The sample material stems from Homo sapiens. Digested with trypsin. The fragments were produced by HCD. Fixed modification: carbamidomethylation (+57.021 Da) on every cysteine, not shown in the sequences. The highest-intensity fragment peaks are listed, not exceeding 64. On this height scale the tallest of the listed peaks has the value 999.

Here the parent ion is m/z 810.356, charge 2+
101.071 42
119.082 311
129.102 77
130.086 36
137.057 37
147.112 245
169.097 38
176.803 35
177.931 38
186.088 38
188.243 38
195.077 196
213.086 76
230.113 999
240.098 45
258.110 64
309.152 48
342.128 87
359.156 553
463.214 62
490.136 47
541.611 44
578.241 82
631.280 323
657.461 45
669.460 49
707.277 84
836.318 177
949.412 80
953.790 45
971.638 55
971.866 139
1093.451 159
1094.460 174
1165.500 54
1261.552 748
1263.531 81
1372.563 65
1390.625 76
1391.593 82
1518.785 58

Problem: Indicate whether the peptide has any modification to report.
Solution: Yes (deamidation on N11).

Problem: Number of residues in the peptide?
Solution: The peptide is 15 residues long.

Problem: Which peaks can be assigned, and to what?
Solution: 147.11 [y1]; 463.21 [y4]; 578.24 [y5]; 707.28 [y6]; 836.32 [y7]; 949.41 [y8]; 1261.55 [y12]; 631.28 [y12 2+]; 230.11 [b2]; 359.16 [b3]; 129.10 [y1-H2O]; 130.09 [y1-NH3]; 213.09 [b2-NH3]; 342.13 [b3-NH3]; 169.10 [internal PA]; 240.10 [internal QE-H2O]; 258.11 [internal QE]; 101.07 [immonium Q]

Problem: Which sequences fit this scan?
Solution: {"TQEPAGSLEEN[+0.9840]NSDK": "high"}

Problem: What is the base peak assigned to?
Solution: The m/z 230.113 peak is b2, meaning the first 2 residues (TQ), charge 1+.

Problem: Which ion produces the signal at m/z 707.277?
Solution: Identity of m/z 707.277: y6 - the last 6 residues (ENNSDK), charge 1+.

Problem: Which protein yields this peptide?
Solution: Cyclin-dependent kinase 12 (CDK12, Q9NYV4), residues 1220 to 1234.

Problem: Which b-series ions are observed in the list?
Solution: b2 and b3.